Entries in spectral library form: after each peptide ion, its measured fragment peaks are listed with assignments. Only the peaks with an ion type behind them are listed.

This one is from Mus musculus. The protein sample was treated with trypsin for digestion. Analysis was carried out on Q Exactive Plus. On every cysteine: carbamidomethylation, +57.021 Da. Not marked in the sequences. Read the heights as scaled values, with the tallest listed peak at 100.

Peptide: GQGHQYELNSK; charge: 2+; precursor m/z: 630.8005
102.055	11	Imm-E
110.071	52	Imm-H
129.102	100	y1-H2O
130.086	32	y1-NH3
147.112	82	y1
158.093	22	a2
167.093	21	internal GH-CO
169.061	26	b2-NH3
186.087	44	b2
195.088	30	internal GH
216.134	23	y2-H2O
226.081	10	b3-NH3
234.144	94	y2
323.148	14	internal QGH
331.162	13	y3-NH3
348.189	38	y3
352.174	27	a4
380.172	24	b4
461.270	41	y4
508.230	28	b5
509.756	33	y8++
529.752	10	y9-NH3++
538.266	27	y9++
590.320	14	y5
622.293	13	precursor-NH3++
671.301	11	b6
753.382	42	y6
783.310	12	b7-NH3
800.338	28	b7
863.419	10	y7-H2O
864.409	27	y7-NH3
881.442	33	y7
913.425	34	b8
1027.458	11	b9
1058.504	10	y9-NH3
1075.516	23	y9
Confidence: near certain